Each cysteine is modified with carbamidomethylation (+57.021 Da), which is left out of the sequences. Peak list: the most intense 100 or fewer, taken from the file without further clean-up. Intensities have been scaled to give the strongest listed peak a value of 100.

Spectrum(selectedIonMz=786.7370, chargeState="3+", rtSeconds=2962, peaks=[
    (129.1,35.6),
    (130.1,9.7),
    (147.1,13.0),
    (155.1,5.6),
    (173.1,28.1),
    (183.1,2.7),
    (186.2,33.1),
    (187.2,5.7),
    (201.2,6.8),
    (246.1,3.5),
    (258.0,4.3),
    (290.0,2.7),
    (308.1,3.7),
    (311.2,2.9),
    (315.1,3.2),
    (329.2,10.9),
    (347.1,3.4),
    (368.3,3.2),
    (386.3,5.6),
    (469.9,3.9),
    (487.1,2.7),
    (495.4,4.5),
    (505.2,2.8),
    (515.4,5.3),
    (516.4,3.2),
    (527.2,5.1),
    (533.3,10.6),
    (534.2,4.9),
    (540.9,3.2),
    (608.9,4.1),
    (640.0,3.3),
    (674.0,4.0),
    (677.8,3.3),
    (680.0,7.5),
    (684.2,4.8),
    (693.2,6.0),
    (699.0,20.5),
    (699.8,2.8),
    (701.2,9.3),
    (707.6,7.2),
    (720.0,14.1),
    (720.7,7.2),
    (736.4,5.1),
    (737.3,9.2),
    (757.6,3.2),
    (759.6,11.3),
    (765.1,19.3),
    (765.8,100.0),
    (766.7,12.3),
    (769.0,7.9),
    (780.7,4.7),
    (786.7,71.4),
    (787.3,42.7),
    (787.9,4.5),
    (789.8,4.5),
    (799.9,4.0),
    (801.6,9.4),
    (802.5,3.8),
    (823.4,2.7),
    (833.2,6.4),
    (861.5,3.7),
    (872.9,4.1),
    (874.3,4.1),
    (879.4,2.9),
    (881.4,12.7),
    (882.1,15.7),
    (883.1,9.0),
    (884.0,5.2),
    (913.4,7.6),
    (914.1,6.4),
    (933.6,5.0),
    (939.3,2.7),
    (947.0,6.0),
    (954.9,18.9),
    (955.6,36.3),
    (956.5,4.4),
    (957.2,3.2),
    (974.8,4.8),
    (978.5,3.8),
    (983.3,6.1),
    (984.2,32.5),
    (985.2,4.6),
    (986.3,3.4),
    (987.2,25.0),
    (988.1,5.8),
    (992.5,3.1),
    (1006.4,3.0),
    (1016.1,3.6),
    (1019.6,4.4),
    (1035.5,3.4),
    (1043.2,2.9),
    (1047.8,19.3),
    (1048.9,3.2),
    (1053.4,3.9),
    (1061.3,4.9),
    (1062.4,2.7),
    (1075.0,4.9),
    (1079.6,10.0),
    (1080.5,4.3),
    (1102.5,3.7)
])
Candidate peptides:
1. SLGKFCEGLSILN(+0.98)RGSSGM(+15.99)TVK (favoured, 75%)
2. other (outside chance, 25%)
Neutral mass: 2357.189 Da
Ions assigned: 129.1 y1-H2O; 147.1 y1; 173.1 a2; 201.2 b2; 246.1 y2; 329.2 y3-H2O; 386.3 b4; 533.3 b5 or y5-H2O; 701.2 y19 3+; 720.0 y20 3+; 879.4 b8; 987.2 y18 2+; 992.5 b9; 1079.6 b10 or y20 2+

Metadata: Sample species: Sus scrofa domesticus. Recorded for this sample: strain: Duroc; material: seminal plasma extracellular vesicles; method: nano-LC C18, Orbitrap Fusion Lumos, positive mode, data-dependent acquisition. The peptides come from proteins digested with trypsin. Precursors were fragmented using HCD. Fragment m/z values are accurate only to about 0.5.